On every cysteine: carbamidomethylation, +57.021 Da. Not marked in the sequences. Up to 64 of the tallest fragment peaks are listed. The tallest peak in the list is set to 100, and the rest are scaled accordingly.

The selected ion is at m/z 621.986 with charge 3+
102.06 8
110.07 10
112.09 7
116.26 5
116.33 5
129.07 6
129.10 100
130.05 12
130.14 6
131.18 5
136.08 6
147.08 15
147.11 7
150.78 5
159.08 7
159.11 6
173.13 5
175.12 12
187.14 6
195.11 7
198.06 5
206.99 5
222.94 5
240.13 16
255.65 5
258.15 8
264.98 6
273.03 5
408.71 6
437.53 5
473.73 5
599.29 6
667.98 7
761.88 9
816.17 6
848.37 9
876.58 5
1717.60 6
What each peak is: none made
Rank 1: unknown

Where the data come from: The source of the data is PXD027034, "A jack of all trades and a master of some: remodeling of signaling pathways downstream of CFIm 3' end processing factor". The sample comes from Homo sapiens. The experiment used Q Exactive HF as its mass spectrometer. Expect fragment mass errors of up to 0.5 m/z.